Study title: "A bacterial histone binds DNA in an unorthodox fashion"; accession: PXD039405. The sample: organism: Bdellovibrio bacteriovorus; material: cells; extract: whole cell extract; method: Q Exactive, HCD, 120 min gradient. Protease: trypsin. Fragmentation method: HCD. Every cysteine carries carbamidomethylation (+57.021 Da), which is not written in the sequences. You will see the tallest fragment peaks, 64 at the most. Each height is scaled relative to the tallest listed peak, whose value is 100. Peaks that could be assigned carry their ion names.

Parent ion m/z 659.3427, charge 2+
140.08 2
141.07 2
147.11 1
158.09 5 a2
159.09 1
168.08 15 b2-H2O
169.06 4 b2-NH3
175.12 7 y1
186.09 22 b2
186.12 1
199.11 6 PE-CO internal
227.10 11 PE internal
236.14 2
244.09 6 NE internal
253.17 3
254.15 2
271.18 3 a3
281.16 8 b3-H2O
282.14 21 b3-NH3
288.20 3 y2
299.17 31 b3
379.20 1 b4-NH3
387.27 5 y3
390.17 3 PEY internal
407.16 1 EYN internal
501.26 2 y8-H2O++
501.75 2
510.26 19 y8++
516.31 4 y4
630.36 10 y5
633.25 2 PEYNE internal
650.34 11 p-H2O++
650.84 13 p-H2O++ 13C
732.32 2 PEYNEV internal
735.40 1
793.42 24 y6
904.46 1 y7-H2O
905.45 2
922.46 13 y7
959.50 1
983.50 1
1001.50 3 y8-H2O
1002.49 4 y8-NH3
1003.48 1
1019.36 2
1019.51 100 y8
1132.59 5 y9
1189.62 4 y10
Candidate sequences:
#1 QGLPEYNEVLR | confident
Modified residues: none
Elemental formula: C58H92N16O19
Monoisotopic mass: 1316.6725 Da
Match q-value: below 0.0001